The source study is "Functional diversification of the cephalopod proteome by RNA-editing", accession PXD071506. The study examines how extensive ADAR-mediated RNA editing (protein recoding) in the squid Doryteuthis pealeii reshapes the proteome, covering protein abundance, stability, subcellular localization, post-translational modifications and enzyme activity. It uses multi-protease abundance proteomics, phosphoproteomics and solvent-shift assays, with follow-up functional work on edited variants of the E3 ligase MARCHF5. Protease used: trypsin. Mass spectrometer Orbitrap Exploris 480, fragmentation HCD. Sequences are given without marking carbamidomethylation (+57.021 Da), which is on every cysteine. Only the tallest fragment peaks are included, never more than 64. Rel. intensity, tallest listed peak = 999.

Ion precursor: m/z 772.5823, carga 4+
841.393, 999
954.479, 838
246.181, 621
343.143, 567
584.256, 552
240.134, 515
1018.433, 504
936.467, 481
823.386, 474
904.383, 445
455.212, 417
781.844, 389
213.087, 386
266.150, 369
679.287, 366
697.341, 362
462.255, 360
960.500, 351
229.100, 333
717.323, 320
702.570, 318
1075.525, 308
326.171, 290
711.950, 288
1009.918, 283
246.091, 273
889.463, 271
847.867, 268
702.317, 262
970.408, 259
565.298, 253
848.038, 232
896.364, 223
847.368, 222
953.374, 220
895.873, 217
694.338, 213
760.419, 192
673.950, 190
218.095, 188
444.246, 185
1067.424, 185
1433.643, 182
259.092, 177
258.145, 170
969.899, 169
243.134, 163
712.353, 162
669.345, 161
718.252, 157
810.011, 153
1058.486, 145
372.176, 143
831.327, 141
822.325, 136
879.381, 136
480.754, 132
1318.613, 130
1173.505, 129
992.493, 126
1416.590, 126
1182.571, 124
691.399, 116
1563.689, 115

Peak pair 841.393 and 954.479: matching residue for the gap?
With a residue mass of 113.084, leucine or isoleucine (L/I) matches the gap of 113.086.

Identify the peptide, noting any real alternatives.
{"EKPDLEELPMNMEDNEDAES(+79.97)TKSEVK": 0.98}

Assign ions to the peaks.
213.087	internal PD
218.095	internal MN-CO
229.100	internal PM
240.134	b2-H2O
243.134	internal LE
246.091	internal MN
246.181	y2
258.145	b2
259.092	internal EE
326.171	internal PDL
343.143	internal PMN
372.176	internal LEE
444.246	y4-H2O
455.212	internal PDLE
462.255	y4
480.754	y9-H3PO4++
565.298	b5-H2O
584.256	internal PDLEE
691.399	y6
694.338	b6-H2O
697.341	internal PDLEEL
711.950	y18+++
712.353	b6
717.323	y13-H3PO4++
718.252	internal PMNMED
760.419	y7-H3PO4
781.844	y14-H3PO4++
822.325	y14-NH3++
823.386	b7-H2O
841.393	b7
847.368	y15-H3PO4++
847.867	y15-H3PO4++ iso1
889.463	y8-H3PO4
904.383	y16-H3PO4++
936.467	b8-H2O
953.374	y16++
954.479	b8
960.500	y9-H3PO4
969.899	y17-H3PO4++
970.408	y8-NH3
1018.433	y18-H3PO4++
1058.486	y9
1067.424	y18++
1075.525	y10-H3PO4
1173.505	y10
1182.571	b10
1318.613	y12-H3PO4
1416.590	y12
1433.643	y13-H3PO4

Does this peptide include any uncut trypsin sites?
1 skipped, after K22.